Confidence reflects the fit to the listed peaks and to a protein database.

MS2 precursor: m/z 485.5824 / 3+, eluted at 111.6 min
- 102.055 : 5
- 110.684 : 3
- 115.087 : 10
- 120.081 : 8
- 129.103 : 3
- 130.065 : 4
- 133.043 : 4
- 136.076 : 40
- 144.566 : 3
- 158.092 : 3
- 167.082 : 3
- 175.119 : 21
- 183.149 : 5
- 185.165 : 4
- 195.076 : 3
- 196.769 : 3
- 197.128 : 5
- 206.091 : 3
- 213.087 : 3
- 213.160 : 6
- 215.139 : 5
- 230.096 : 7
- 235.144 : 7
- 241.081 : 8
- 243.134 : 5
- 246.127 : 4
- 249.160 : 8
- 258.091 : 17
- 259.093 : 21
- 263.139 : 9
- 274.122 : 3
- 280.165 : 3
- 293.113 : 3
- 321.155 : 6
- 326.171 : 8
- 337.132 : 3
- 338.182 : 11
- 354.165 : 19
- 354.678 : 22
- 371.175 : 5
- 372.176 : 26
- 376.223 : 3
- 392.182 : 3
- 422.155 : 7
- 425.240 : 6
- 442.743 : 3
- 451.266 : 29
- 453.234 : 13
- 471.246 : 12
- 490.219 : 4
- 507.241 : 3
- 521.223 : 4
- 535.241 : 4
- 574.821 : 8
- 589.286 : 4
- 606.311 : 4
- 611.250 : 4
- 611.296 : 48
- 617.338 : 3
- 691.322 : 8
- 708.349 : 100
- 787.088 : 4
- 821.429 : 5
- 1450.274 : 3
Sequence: EEIVYLPC(cam)IYR
Chance of being right: 99%
PTMs: carbamidomethylation on C8; Mass error: -1.5 ppm; Explained intensity: 77%; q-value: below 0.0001; Taxon: Dicentrarchus labrax; Order taken from the database: none
Matched peaks: 102.055 a1+; 133.043 imm C(cam); 136.076 imm Y; 158.092 y1-NH3+; 175.119 y1+; 185.165 IV-CO internal; 213.160 IV internal; 215.139 EI-CO internal; 230.096 PC(cam)-CO internal; 235.144 VY-CO internal; 241.081 b2-H2O+; 243.134 EI internal; 246.127 C(cam)I-CO internal; 258.091 PC(cam) internal; 259.093 b2+; 263.139 VY internal; 274.122 C(cam)I internal; 321.155 y2-NH3+; 338.182 y2+; 354.165 b3-H2O+; 354.678 y5++; 371.175 LPC(cam) internal; 372.176 b3+; 376.223 IVY internal; 451.266 y3+; 453.234 b4-H2O+; 471.246 b4+; 611.296 y4+; 691.322 y5-NH3+; 708.349 y5+; 821.429 y6+

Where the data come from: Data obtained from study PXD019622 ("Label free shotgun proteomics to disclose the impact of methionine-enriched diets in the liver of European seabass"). Species: Dicentrarchus labrax. Conditions of this sample: material: liver; time: 85 days of feeding. enzyme=trypsin. Instrument = Q Exactive.